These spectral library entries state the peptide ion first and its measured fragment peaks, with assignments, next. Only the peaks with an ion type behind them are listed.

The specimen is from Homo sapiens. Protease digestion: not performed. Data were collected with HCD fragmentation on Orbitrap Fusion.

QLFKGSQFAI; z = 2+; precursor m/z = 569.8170
[84.045,10.2] immonium Q-NH3
[84.081,17.6] immonium K-NH3
[86.097,50.6] immonium L/I
[101.071,8.1] a1
[120.081,100.0] immonium F
[132.103,19.7] y1
[191.119,2.9] int(FA-CO)
[203.141,11.7] y2
[214.157,7.7] a2
[219.115,3.3] int(FA)
[224.141,6.1] b2-H2O
[242.152,5.5] b2
[276.137,4.8] int(QF)
[276.173,2.4] int(FK)
[371.211,2.7] b3-H2O
[460.244,2.5] b8-NH3(2+)
[468.754,2.7] b8(2+)
[495.268,4.5] b9-H2O(2+)
[495.762,10.8] b9-NH3(2+)
[504.274,16.0] b9(2+)
[560.816,49.0] parent-H2O(2+)
[750.420,2.9] y7
[771.422,3.5] b7-H2O
[772.407,9.2] b7-NH3
[789.434,4.4] b7
[897.490,10.0] y8
[919.476,8.6] b8-NH3
[936.503,4.0] b8
[1007.539,4.1] b9
Conf.: 99%

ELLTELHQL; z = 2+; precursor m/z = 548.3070
[84.044,17.1] immonium E-H2O
[86.096,100.0] immonium L/I
[101.071,27.7] immonium Q
[102.055,10.2] a1
[110.071,41.0] immonium H
[132.102,8.7] y1
[215.139,71.8] a2
[225.123,9.4] b2-H2O
[231.098,6.4] int(TE)
[242.150,11.5] y2-H2O
[243.134,34.2] b2
[251.150,12.1] int(LH)
[266.125,11.2] int(HQ)
[338.208,11.8] b3-H2O
[380.193,6.4] y3-NH3
[397.220,24.3] y3
[427.243,9.4] y7(2+)
[439.256,17.0] b4-H2O
[481.241,10.3] int(TELH)
[510.304,22.6] y4
[539.300,27.1] parent-H2O(2+)
[568.299,5.8] b5-H2O
[639.347,31.8] y5
[722.381,8.8] y6-H2O
[740.394,58.0] y6
[853.477,34.5] y7
Conf.: 99%

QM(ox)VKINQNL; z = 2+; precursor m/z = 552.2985
[84.045,26.6] immonium Q-NH3
[84.081,28.8] immonium K-NH3
[86.097,79.8] immonium L/I
[87.056,14.8] immonium N
[101.071,17.8] a1
[132.103,17.0] y1
[228.135,4.8] y2-H2O
[228.172,6.5] int(VK)
[229.120,11.3] y2-NH3
[243.110,7.2] int(NQ)
[246.146,7.8] y2
[258.092,5.9] b2-H2O
[259.076,25.4] b2-NH3
[276.103,12.5] b2
[357.159,5.1] b3-H2O
[358.144,9.4] b3-NH3
[375.172,4.7] b3
[421.219,5.0] b7-NH3(2+)
[478.241,16.2] b8-NH3(2+)
[486.755,7.9] b8(2+)
[543.297,100.0] parent-H2O(2+)
[599.326,16.8] b5-NH3
[616.354,4.6] b5
[713.371,10.0] b6-NH3
[729.434,4.9] y6
[828.499,10.2] y7
[841.431,9.9] b7-NH3
[955.474,7.8] b8-NH3
Conf.: 99%